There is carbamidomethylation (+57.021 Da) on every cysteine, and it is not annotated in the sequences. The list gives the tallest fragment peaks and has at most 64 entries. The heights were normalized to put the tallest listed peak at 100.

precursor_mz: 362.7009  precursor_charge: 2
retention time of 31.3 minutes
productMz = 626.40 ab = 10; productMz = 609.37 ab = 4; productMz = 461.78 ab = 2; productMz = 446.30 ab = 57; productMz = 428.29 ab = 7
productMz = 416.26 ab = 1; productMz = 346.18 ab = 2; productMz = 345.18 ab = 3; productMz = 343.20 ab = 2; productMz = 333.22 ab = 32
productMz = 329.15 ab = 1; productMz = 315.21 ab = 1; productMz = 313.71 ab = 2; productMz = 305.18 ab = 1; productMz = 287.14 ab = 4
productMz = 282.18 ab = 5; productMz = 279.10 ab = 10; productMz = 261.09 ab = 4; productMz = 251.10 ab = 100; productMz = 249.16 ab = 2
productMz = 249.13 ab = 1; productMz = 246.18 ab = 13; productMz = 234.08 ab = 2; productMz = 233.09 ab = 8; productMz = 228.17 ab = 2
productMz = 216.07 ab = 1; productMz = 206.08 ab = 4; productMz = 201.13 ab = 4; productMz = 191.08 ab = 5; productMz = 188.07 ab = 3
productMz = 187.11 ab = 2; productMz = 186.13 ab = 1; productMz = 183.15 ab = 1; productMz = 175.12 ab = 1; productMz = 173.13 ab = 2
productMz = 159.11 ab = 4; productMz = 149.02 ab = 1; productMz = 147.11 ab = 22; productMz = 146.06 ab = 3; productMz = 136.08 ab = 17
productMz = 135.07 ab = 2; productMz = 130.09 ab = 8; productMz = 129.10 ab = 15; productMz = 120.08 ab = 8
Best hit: DYLSVK
ID confidence: 99%
Mods: none; Share of listed intensity explained: 80%; Cleavages seen: 5 of 5; Order not shown by the fragments: none
Ions assigned:
129.10  y1-H2O
130.09  y1-NH3
136.08  imm. Y
147.11  y1
159.11  int. SV-CO
173.13  int. LS-CO
187.11  int. SV
201.13  int. LS
228.17  y2-H2O
246.18  y2
251.10  a2
261.09  b2-H2O
279.10  b2
305.18  y5^2
315.21  y3-H2O
333.22  y3
428.29  y4-H2O
446.30  y4
609.37  y5

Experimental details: Sample from Homo sapiens. Proteins were subjected to digestion with trypsin. Ions fragmented via HCD.